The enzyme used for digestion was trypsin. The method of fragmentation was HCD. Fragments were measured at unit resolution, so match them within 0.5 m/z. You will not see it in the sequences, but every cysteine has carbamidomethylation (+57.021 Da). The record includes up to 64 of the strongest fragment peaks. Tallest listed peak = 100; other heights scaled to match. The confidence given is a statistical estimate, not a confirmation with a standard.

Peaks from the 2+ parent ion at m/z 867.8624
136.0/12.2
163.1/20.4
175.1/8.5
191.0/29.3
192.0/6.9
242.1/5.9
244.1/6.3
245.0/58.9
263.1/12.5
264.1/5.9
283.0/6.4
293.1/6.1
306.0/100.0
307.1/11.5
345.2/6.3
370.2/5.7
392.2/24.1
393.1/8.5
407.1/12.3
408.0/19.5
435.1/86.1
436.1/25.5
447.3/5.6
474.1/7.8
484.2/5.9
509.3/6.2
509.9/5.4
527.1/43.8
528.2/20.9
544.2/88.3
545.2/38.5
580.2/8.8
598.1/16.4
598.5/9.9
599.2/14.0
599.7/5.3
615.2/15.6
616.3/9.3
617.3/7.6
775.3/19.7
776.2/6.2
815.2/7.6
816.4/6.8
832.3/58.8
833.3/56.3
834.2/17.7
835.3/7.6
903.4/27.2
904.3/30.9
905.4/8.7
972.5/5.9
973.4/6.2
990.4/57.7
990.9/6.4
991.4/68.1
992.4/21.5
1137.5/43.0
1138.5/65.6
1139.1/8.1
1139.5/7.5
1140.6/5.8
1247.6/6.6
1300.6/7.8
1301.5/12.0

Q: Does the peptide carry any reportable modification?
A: Yes. To report: carbamylation on the N-terminus.

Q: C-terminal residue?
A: Arginine (R).

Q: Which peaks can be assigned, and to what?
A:
y1: 175.1
y4: 447.3
y5: 544.2
y6: 615.2
y7: 775.3
y9: 903.4
y10: 990.4
y11: 1137.5
y12: 1300.6
b1: 191.0
b2: 306.0
b3: 435.1
b4: 598.1
y10-18: 972.5
y10-17: 973.4
b4-18: 580.2
a1: 163.1
a3: 407.1
y8 or b6: 832.3
Imm-Y: 136.0
b3+i: 436.1
y5+i: 545.2
y7+i: 776.2

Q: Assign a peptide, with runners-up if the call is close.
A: [Carbamyl]-FDEYFSAGCAPGSQR 85%

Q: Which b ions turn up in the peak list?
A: b1, b2, b3 and b4.

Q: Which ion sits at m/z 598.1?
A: Ion: b4. m/z: 598.1. Corresponds to the first 4 residues (FDEY), charge 1+.